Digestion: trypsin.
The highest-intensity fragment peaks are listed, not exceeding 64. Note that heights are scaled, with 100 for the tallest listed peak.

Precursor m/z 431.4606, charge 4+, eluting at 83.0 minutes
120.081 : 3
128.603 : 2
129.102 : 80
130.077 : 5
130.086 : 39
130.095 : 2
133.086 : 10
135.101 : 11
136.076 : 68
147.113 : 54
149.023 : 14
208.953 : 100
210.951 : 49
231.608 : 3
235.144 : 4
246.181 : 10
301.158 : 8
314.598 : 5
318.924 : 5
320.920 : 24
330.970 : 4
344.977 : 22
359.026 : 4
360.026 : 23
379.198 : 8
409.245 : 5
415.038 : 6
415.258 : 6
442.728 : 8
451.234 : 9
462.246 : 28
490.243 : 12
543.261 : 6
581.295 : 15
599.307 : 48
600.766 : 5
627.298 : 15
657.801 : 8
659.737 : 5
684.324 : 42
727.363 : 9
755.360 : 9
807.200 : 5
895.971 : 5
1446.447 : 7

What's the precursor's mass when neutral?
Neutral mass = 4 × (m/z − 1.00728) = 1721.813 Da.

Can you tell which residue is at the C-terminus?
K, that is, lysine.

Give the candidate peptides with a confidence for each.
- ERGFHGAKSDDNYVK (99%)

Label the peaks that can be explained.
120.08 imm F
129.10 y1-H2O+
130.09 y1-NH3+
136.08 imm Y
147.11 y1+
246.18 y2+
409.25 y3+
462.25 a4+
490.24 b4+
543.26 b10++
599.31 a5+
627.30 b5+
657.80 b12++
684.32 b6+
727.36 a7+
755.36 b7+

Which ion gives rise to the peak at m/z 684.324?
m/z 684.324 is b6+: the first 6 residues (ERGFHG), charge 1+.

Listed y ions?
y1, y2 and y3.

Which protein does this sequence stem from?
Urease subunit alpha (ureA, P14916, Helicobacter pylori), residues 220 to 234.

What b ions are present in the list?
b4, b5, b6, b7, b10 and b12.